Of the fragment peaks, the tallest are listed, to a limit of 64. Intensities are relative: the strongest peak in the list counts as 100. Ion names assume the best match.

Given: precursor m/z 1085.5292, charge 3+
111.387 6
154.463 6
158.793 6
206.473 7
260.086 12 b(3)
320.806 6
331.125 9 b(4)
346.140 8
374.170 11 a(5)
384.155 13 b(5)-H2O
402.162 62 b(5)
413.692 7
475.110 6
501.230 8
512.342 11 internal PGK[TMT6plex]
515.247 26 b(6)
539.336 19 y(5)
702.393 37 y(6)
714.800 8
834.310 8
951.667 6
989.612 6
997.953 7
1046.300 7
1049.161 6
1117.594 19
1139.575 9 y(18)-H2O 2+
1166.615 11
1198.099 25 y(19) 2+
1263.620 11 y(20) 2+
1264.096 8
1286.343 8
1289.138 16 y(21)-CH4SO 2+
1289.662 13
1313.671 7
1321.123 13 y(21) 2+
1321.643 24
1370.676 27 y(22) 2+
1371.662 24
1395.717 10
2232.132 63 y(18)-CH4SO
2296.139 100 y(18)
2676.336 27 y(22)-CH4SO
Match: SGDAAIVDMVPGK[TMT6plex]PM[Oxidation]C[Propionamide]VESFSDYPPLGR (prob. 60%) / SGDAAIVDMVP[Oxidation]GK[TMT6plex]PMC[Propionamide]VESFSDYPPLGR (prob. 30%) / something else (prob. 10%)
Localization is not certain.
Taxon: Mus musculus
Measured neutral mass: 3253.566 Da

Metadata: Material from Mus musculus was analysed. Experimental condition: material: brain myelin; mixed conditions: wild type and FA2H knockout at 6, 13 and 17 months. Digestion protease: trypsin. Instrument: LTQ Orbitrap Velos. Fragments with a clear isotope pattern were recalculated as singly charged ions.